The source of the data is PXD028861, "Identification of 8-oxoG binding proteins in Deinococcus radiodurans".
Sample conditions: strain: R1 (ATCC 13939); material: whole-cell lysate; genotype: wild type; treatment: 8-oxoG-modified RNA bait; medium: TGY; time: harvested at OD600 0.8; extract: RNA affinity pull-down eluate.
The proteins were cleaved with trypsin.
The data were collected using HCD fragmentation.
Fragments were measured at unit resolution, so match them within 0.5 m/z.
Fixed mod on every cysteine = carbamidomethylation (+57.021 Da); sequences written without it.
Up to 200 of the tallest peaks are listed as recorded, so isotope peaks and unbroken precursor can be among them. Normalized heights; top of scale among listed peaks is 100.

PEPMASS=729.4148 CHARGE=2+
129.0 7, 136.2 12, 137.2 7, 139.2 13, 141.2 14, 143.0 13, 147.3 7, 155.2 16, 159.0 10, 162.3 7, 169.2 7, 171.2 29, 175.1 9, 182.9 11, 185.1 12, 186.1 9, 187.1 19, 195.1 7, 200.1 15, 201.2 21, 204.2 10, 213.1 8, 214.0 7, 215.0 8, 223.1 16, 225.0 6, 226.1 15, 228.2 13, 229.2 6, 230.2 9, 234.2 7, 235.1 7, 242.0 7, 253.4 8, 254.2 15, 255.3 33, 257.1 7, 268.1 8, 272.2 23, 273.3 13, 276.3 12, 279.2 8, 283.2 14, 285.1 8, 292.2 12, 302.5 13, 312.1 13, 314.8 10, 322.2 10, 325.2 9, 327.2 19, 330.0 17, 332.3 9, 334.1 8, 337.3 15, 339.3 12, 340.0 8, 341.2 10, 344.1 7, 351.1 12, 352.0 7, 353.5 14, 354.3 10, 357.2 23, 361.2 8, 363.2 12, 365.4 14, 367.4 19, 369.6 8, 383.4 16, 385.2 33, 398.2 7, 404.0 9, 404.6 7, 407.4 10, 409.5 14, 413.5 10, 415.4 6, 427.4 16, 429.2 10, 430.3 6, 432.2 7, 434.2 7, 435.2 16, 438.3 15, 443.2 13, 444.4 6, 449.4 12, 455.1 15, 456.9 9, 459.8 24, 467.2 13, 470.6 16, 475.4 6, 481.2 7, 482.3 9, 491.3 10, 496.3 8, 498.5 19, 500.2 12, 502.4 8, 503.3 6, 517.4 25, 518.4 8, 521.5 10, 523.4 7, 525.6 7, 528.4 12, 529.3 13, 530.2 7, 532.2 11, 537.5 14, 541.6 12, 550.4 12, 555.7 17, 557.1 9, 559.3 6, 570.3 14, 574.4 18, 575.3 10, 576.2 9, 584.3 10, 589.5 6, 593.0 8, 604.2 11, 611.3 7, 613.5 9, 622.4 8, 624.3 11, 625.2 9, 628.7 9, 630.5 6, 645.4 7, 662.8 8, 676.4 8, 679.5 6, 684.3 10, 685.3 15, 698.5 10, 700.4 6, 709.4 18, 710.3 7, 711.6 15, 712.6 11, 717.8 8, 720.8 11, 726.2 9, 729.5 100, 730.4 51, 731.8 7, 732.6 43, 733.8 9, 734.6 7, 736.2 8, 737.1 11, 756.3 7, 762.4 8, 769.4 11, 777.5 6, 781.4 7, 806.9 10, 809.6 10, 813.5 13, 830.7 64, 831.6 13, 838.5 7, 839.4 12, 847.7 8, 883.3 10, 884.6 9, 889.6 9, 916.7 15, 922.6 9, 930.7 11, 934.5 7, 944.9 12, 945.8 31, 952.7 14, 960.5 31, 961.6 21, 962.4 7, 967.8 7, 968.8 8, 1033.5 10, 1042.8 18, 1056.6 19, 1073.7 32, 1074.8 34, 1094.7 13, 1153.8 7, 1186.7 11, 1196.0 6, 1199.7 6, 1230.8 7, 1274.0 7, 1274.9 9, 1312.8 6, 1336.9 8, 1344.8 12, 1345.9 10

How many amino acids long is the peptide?
14 amino acid residues.

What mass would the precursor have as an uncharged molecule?
It is 1456.815 Da, since (m/z − 1.00728) × 2 gives that value.

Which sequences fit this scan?
IGTLLDLSAGQLEK - secure, 99%

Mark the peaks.
147.3 y1, 171.2 b2, 254.2 b3-H2O, 272.2 b3, 276.3 y2, 357.2 a4, 385.2 b4, 498.5 b5, 517.4 y4, 518.4 y4 iso1, 574.4 y5, 613.5 b6, 645.4 y6, 732.6 y7, 733.8 y7 iso1, 813.5 b8, 884.6 b9, 960.5 y9, 961.6 y9 iso1, 1073.7 y10, 1186.7 y11, 1344.8 y13, 1345.9 y13 iso1